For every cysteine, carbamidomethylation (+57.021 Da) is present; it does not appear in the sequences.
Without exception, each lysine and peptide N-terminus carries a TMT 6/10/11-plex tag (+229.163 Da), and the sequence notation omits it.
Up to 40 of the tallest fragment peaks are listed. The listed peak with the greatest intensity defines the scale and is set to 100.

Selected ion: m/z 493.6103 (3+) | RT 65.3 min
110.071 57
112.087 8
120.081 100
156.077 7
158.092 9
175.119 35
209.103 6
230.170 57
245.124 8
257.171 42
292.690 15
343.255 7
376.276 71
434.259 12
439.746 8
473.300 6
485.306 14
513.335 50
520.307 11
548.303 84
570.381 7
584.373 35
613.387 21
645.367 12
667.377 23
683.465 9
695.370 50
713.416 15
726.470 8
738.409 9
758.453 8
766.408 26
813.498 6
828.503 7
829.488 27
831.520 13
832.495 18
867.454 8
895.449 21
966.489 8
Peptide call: FGNFAEAHK [99%]
Chemical formula: C63[13C]8H105N15[15N]2O17
Monoisotopic mass: 1477.8083 Da
Matched intensity: 75%
Bonds covered: 7 of 8
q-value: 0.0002
Order not shown by the fragments: F1-G2
Assignments:
Imm-H: 110.071
Imm-F: 120.081
internal AH: 209.103
intact tag: 230.170
y2 2+: 257.171
y3 2+: 292.690
y1: 376.276
b2: 434.259
y2: 513.335
a3: 520.307
b3: 548.303
y3: 584.373
a4: 667.377
b4: 695.370
y4: 713.416
a5: 738.409
b5: 766.408
a6: 867.454
b6: 895.449
b7: 966.489
Looks chimeric with: LGNVLSR, charge 2, m/z 494.31; its peaks: y1 175.119, b4 613.387, y6 645.367, b5 726.470, b6 813.498

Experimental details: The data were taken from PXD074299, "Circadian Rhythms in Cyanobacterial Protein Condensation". The biological source of the sample is Synechococcus elongatus PCC 7942 = FACHB-805. Conditions of this sample: strain: PCC 7942; time: dusk; extract: insoluble pellet fraction. The sample was digested using trypsin. The instrument was Orbitrap Fusion Lumos, and the fragmentation method was HCD.